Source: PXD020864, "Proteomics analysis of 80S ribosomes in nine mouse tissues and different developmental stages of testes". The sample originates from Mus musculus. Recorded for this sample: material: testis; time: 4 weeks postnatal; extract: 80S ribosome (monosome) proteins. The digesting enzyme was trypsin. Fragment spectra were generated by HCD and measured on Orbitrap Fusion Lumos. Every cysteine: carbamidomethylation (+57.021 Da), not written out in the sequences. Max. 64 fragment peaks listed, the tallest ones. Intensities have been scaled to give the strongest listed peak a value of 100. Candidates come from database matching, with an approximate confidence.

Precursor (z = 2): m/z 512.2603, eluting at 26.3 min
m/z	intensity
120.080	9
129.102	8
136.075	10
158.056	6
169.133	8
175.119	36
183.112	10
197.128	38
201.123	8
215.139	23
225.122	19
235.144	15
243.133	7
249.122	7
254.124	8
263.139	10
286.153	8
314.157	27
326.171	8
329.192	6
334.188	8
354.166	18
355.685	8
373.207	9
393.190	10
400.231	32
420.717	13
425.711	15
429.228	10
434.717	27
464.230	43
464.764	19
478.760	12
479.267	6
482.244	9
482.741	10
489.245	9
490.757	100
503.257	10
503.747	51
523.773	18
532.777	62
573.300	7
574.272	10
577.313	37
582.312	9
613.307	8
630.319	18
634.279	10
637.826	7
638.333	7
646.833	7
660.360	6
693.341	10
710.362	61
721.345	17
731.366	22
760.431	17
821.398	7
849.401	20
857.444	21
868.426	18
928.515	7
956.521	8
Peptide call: [Carbamyl]-NRPYFQR, 0.75
Measured neutral mass: 1022.506 Da
What each peak is: {"120.080": "Imm-F", "136.075": "Imm-Y", "158.056": "b1+", "175.119": "y1+", "286.153": "y2-NH3+", "314.157": "b2+", "355.685": "y5++", "503.257": "prec-H2O++", "503.747": "prec-NH3++", "574.272": "b4+", "613.307": "y4+", "693.341": "y5-NH3+", "710.362": "y5+", "721.345": "b5+", "849.401": "b6+"}